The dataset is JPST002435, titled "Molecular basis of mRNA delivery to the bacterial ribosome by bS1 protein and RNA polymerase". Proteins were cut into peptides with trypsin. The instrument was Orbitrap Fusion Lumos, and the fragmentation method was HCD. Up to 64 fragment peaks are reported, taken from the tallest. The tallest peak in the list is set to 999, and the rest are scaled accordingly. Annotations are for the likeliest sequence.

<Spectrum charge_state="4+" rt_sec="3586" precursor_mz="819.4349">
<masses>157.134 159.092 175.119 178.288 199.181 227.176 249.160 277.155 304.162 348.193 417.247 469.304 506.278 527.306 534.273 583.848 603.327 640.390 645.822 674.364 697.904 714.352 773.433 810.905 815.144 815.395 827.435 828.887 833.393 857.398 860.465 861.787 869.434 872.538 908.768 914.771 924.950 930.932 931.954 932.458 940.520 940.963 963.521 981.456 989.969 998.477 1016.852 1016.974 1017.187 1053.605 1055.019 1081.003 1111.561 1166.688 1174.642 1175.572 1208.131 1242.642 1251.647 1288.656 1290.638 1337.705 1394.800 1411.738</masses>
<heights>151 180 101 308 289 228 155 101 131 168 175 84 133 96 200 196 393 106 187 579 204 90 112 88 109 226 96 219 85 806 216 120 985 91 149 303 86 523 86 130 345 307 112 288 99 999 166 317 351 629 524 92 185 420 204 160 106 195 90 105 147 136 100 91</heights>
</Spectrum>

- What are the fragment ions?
  998.477 -> y17++, 869.434 -> y15++, 1053.605 -> b9, 674.364 -> y5, 1055.019 -> y18++, 1166.688 -> b10, 603.327 -> y4, 1017.187 -> y26+++ isotope, 940.520 -> b8, 940.963 -> y16++, 199.181 -> a2, 227.176 -> b2, 860.465 -> y7, 697.904 -> b12++, 583.848 -> b10++, 1242.642 -> b22-H2O++, 1111.561 -> y19++, 159.092 -> imm(W), 417.247 -> y3, 1016.852 -> y26+++, 1175.572 -> y10, 304.162 -> y2, 932.458 -> y16-NH3++, 773.433 -> y6, 640.390 -> b11++, 1208.131 -> b21++, 1288.656 -> y11, 175.119 -> y1, 1394.800 -> b12, 989.969 -> y17-NH3++, 527.306 -> b9++, 1251.647 -> b22++, 931.954 -> y16-H2O++, 469.304 -> b4

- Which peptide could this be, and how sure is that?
  1) LLLEKPDMLLLDE[Methyl]PTNHLDAESVAWLER - 90%

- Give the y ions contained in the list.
  y1, y2, y3, y4, y5, y6, y7, y10, y11, y15, y16, y17, y18, y19 and y26.

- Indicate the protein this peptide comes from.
  Energy-dependent translational throttle protein EttA (ettA, P0A9W4), residues 176 to 203.

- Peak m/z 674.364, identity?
  For m/z 674.364, the assignment is y5: the last 5 residues (AWLER), charge 1+.

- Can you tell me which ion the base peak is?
  Peak at m/z 998.477, assigned y17++: the last 17 residues (DEPTNHLDAESVAWLER), charge 2+.